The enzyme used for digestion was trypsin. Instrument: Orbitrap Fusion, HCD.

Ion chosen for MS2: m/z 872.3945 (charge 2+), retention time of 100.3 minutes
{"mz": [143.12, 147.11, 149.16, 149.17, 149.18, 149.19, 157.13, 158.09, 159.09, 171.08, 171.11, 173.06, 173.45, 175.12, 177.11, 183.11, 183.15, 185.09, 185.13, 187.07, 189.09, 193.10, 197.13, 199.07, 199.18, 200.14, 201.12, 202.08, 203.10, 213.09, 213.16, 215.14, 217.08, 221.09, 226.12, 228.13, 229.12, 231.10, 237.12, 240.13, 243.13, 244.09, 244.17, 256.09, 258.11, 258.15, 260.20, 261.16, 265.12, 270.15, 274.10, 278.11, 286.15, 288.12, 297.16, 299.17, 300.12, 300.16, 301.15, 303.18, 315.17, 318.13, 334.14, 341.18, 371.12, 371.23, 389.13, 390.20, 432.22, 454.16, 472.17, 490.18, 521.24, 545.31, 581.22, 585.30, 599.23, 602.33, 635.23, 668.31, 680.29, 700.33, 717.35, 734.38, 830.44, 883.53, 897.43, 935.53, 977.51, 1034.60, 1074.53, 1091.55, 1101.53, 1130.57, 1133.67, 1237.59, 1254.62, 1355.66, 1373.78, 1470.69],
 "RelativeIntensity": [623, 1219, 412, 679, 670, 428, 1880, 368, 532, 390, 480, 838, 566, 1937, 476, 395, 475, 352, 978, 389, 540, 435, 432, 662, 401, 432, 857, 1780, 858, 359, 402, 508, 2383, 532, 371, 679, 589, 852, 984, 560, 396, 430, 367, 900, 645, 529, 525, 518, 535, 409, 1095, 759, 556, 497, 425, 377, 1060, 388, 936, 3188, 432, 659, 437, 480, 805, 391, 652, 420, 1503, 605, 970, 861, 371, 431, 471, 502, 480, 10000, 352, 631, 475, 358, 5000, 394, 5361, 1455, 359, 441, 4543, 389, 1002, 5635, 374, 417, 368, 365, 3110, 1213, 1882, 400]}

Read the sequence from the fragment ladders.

Converting the precursor at m/z 872.3945 (2+) to neutral mass gives 1742.774 Da.

The y-ion series, read from the C-terminus, with a start of 19.018 (water plus a proton):
y1 175.12: +156.10 = R
y2 303.18: +128.06 = Q
y3 432.22: +129.04 = E
y4 545.31: +113.09 = L/I
y5 602.33: +57.02 = G
y6 717.35: +115.02 = D
y7 830.44: +113.09 = L/I
y8 977.51: +147.07 = F
y9 1091.55: +114.04 = N
y10 1254.62: +163.07 = Y
y11 1355.66: +101.04 = T
y12 1470.69: +115.03 = D
Difference between MH+ and the last y ion: 273.09 = a gap consistent with S + W

Starting from a proton (1.007), the b series reads from the N-terminus:
b2 173.06: +172.05 = a gap consistent with D + G
b3 274.10: +101.04 = T
b4 389.13: +115.03 = D
b5 490.18: +101.05 = T

Reading, N- to C-terminus: [172.05 Da]TDTYNFLDGLEQR (unresolved stretches are given as masses). I and L are not distinguished.

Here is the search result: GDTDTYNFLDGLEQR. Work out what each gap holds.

172.05: GD, 172.048 by calculation
Its calculated mass is 1742.775 Da, and the precursor gives 1742.774.

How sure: secure, 99%
Matched peaks: 143.12 int(GL-CO) | 158.09 y1-NH3 | 171.11 int(GL) | 173.06 b2 | 175.12 y1 | 189.09 int(DT-CO) | 199.07 int(DT-H2O) | 201.12 int(LD-CO) | 215.14 int(LE-CO) | 217.08 int(DT) | 229.12 int(LD) | 237.12 int(TY-CO) | 243.13 int(LE) | 256.09 b3-H2O | 258.11 int(EQ) | 265.12 int(TY) | 274.10 b3 | 278.11 int(YN) | 286.15 y2-NH3 | 300.12 int(TDT-H2O) | 300.16 int(GLE) | 303.18 y2 | 318.13 int(TDT) | 371.12 b4-H2O | 389.13 b4 | 432.22 y3 | 472.17 b5-H2O | 490.18 b5 | 545.31 y4 | 585.30 y5-NH3 | 602.33 y5 | 635.23 b6-H2O | 700.33 y6-NH3 | 717.35 y6 | 830.44 y7 | 977.51 y8 | 1074.53 y9-NH3 | 1091.55 y9 | 1237.59 y10-NH3 | 1254.62 y10 | 1355.66 y11 | 1470.69 y12